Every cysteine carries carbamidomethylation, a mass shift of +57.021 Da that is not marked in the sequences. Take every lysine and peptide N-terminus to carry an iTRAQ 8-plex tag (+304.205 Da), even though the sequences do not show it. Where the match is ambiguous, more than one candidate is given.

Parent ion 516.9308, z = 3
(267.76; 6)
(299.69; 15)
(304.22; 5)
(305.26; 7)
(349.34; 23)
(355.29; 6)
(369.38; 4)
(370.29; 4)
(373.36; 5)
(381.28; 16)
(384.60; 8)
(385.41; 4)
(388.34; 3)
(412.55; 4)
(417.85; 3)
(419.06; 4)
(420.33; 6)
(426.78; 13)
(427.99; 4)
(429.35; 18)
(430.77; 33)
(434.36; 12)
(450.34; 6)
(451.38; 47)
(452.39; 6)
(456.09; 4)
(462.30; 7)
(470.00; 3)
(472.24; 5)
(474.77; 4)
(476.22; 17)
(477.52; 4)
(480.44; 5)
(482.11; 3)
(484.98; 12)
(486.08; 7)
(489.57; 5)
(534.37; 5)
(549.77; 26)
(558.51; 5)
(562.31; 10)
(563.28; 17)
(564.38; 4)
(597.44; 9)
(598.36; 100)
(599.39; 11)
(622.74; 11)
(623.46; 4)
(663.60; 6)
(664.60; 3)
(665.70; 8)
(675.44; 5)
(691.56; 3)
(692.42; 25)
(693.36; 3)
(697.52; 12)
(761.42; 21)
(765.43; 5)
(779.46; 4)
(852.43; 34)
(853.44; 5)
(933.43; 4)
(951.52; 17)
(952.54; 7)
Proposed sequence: EEECVM(ox)K (prob. 99%)
Elemental formula: C50[13C]14H109N15[15N]2O22S2
Calculated mass: 1547.7785 Da
Error: -5.1 ppm
Interpreted peaks:
y_2^2 299.69
y_3^2 349.34
b_4^2 426.78
y_4^2 429.35
b_1 434.36
y_1 451.38
y_1 13C 452.39
b_5^2 476.22
y_5-H2O^2 484.98
b_6^2 549.77
y_6^2 558.51
b_2 563.28
b_2 13C 564.38
y_2 598.36
y_2 13C 599.39
b_3 692.42
b_3 13C 693.36
y_3 697.52
b_4 852.43
b_4 13C 853.44
b_5 951.52
b_5 13C 952.54

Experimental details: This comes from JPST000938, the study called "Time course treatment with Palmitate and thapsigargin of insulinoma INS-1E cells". This one is from Rattus rattus. The sample: material: INS-1E insulinoma cells; strain: INS-1E. Proteolysis was carried out with trypsin. MS/MS on LTQ Orbitrap Velos, fragmentation by CID. Fragment masses are of low resolution, good to about 0.5 m/z.